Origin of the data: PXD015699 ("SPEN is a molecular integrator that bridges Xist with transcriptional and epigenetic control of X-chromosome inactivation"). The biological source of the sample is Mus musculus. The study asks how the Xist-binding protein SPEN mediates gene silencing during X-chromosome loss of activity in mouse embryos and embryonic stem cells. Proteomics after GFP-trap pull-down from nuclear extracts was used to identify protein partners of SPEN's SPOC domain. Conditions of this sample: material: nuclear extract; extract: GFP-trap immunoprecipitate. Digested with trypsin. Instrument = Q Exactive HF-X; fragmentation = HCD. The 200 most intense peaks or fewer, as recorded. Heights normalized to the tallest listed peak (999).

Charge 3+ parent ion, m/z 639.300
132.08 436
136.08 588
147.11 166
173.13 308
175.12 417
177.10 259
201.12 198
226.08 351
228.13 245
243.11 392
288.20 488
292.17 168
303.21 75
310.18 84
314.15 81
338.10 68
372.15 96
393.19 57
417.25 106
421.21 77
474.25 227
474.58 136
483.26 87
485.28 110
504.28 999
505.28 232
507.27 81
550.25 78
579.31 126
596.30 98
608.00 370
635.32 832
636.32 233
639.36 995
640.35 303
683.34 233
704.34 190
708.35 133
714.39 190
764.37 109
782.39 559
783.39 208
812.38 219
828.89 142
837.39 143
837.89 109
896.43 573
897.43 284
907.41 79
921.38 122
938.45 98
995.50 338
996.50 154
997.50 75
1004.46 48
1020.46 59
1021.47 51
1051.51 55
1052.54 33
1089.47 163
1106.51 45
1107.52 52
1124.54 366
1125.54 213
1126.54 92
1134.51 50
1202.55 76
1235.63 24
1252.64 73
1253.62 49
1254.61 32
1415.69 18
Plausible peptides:
1. NQEEYKEVNFMSELR, probability 0.99
Theoretical neutral mass: 1914.8782 Da
Explained intensity: 58%
Organism: Mus musculus
Precursor neutral mass: 1914.878 Da
Order not shown by the fragments: N1-Q2
Labelled peaks: {"136.08": "imm Y", "175.12": "y1", "226.08": "b2-NH3", "243.11": "b2", "288.20": "y2", "292.17": "YK internal", "372.15": "b3", "417.25": "y3", "421.21": "EYK internal", "504.28": "y4", "505.28": "y4 isotope", "550.25": "EEYK internal", "635.32": "y5", "636.32": "y5 isotope", "708.35": "y11++", "782.39": "y6", "783.39": "y6 isotope", "837.39": "y13++", "837.89": "y13++ isotope", "896.43": "y7", "897.43": "y7 isotope", "995.50": "y8", "996.50": "y8 isotope", "997.50": "y8 2nd isotope", "1020.46": "b8", "1021.47": "b8 isotope", "1106.51": "a9", "1107.52": "y9-NH3", "1124.54": "y9", "1125.54": "y9 isotope", "1126.54": "y9 2nd isotope", "1134.51": "b9", "1252.64": "y10", "1415.69": "y11"}